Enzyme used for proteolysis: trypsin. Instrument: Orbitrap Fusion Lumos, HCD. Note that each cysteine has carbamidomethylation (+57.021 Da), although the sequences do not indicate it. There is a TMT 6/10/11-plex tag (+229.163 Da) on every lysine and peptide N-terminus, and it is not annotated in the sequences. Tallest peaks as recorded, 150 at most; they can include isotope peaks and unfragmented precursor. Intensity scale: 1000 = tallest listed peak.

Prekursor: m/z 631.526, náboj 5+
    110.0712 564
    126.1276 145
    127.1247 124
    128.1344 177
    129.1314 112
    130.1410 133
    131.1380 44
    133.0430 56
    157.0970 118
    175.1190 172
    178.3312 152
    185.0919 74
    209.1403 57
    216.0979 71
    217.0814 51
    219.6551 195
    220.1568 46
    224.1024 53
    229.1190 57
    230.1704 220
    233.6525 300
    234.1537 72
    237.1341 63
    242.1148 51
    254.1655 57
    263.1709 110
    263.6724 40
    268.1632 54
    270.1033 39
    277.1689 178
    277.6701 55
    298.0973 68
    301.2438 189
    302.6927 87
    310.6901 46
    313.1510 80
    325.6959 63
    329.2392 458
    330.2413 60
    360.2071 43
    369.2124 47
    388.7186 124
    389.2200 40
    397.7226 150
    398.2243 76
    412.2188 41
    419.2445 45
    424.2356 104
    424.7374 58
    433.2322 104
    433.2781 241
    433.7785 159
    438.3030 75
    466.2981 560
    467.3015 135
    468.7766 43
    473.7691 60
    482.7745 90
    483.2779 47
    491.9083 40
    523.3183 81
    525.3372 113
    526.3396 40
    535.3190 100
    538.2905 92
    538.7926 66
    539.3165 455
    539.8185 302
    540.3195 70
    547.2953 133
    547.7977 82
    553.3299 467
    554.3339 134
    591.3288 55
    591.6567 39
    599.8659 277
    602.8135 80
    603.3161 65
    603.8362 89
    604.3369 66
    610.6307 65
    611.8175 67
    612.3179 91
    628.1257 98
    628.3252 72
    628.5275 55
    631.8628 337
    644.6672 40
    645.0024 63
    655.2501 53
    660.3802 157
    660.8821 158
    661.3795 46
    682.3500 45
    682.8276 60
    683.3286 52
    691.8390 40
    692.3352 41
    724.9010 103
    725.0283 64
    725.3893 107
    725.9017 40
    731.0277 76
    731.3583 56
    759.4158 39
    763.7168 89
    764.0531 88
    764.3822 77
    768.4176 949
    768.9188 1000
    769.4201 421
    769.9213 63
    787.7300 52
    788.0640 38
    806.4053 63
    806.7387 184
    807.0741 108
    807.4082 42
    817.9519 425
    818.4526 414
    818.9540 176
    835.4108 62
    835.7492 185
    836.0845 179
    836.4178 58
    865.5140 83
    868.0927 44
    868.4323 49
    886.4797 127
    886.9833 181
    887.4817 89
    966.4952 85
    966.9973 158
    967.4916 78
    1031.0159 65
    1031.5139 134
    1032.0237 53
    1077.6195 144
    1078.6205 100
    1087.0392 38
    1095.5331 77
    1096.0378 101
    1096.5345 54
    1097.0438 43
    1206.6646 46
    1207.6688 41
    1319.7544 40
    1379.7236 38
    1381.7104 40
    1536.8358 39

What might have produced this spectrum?
VHSPSGAVEECHVSELEPDKYAVR - 0.99

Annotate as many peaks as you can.
imm H 110.0712 | tag reporter 126.1276 | tag reporter 127.1247 | tag reporter 128.1344 | tag reporter 129.1314 | tag reporter 130.1410 | tag reporter 131.1380 | imm C(cam) 133.0430 | int(SP-CO) 157.0970 | y(1) 175.1190 | int(SP) 185.0919 | int(HV-CO) 209.1403 | int(SGA) 216.0979 | int(SE) 217.0814 | int(PSG-H2O) 224.1024 | int(VE) 229.1190 | tag ion 230.1704 | b(2)++ 233.6525 | b(2)++ isotope 234.1537 | int(HV) 237.1341 | int(PSG) 242.1148 | b(3)-H2O++ 268.1632 | int(CH-CO) 270.1033 | b(3)++ 277.1689 | b(3)++ isotope 277.6701 | int(CH) 298.0973 | a(1) 301.2438 | int(PSGA) 313.1510 | b(4)++ 325.6959 | b(1) 329.2392 | b(1) isotope 330.2413 | b(5)-H2O++ 360.2071 | b(5)++ 369.2124 | b(6)-H2O++ 388.7186 | b(6)-H2O++ isotope 389.2200 | b(6)++ 397.7226 | b(6)++ isotope 398.2243 | int(PSGAV) 412.2188 | b(7)-H2O++ 424.2356 | b(7)-H2O++ isotope 424.7374 | y(5)++ 433.2781 | y(5)++ isotope 433.7785 | a(2) 438.3030 | b(2) 466.2981 | b(2) isotope 467.3015 | b(8)-H2O++ 473.7691 | b(8)++ 482.7745 | b(8)++ isotope 483.2779 | a(3) 525.3372 | a(3) isotope 526.3396 | b(3)-H2O 535.3190 | b(9)-H2O++ 538.2905 | b(9)-H2O++ isotope 538.7926 | y(7)++ 539.3165 | y(7)++ isotope 539.8185 | y(7)++ 2nd isotope 540.3195 | b(9)++ 547.2953 | b(9)++ isotope 547.7977 | b(3) 553.3299 | b(3) isotope 554.3339 | y(13)+++ 591.3288 | b(10)-H2O++ 602.8135 | b(10)-H2O++ isotope 603.3161 | y(8)++ 603.8362 | y(8)++ isotope 604.3369 | b(10)++ 611.8175 | b(10)++ isotope 612.3179 | p-NH3^5 628.1257 | p-NH3^5 isotope 628.3252 | p-NH3^5 2nd isotope 628.5275 | y(14)+++ 644.6672 | y(14)+++ isotope 645.0024 | y(9)++ 660.3802 | y(9)++ isotope 660.8821 | y(9)++ 2nd isotope 661.3795 | b(11)-H2O++ 682.8276 | b(11)-H2O++ isotope 683.3286 | b(11)++ 691.8390 | b(11)++ isotope 692.3352 | y(10)++ 724.9010 | y(11)-H2O++ 759.4158 | y(17)+++ 763.7168 | y(17)+++ isotope 764.0531 | y(17)+++ 2nd isotope 764.3822 | y(11)++ 768.4176 | y(11)++ isotope 768.9188 | y(11)++ 2nd isotope 769.4201 | y(11)++ 3rd isotope 769.9213 | y(19)+++ 806.4053 | y(12)++ 817.9519 | y(12)++ isotope 818.4526 | y(12)++ 2nd isotope 818.9540 | y(20)+++ 835.4108 | y(13)++ 886.4797 | y(13)++ isotope 886.9833 | y(13)++ 2nd isotope 887.4817 | y(14)++ 966.4952 | y(14)++ isotope 966.9973 | y(14)++ 2nd isotope 967.4916 | y(15)++ 1031.0159 | y(15)++ isotope 1031.5139 | y(15)++ 2nd isotope 1032.0237 | y(7) 1077.6195 | y(7) isotope 1078.6205 | y(16)++ 1095.5331 | y(16)++ isotope 1096.0378 | y(16)++ 2nd isotope 1096.5345 | y(16)++ 3rd isotope 1097.0438 | y(8) 1206.6646 | y(8) isotope 1207.6688 | y(9) 1319.7544